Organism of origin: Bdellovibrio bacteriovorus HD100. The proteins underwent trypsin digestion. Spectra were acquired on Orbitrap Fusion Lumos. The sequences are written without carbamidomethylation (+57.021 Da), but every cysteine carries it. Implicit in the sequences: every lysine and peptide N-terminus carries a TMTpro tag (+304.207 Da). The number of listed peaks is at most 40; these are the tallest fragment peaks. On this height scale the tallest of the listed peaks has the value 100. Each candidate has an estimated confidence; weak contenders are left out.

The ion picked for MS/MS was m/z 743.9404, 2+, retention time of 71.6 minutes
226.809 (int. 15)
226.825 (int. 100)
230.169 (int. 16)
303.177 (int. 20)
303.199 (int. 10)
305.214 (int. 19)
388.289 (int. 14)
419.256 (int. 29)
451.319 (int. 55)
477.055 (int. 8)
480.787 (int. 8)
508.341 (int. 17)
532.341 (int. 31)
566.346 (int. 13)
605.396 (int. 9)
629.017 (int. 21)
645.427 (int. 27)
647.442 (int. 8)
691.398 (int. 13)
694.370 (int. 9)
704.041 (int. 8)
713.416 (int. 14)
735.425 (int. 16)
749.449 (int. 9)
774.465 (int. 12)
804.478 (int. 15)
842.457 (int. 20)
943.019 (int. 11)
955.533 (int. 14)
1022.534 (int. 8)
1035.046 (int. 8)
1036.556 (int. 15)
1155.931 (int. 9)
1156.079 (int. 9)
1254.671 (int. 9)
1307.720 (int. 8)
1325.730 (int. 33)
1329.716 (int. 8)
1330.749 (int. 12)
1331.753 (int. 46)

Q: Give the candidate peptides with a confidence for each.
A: NLIEFDK
How sure: 99%

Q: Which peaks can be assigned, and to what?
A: 305.214 is whole tag | 419.256 is b(1) | 451.319 is y(1) | 532.341 is b(2) | 566.346 is y(2) | 645.427 is b(3) | 713.416 is y(3) | 735.425 is prec-17^2 | 774.465 is b(4) | 842.457 is y(4) | 955.533 is y(5) | 1036.556 is b(6)

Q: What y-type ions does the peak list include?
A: y1, y2, y3, y4 and y5.

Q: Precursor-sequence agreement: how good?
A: By calculation the m/z is 743.9417, which means an error of -1.7 ppm.

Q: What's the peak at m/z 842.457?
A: Ion: y(4). m/z: 842.457. Corresponds to the last 4 residues (EFDK), charge 1+.

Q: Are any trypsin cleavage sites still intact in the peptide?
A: None.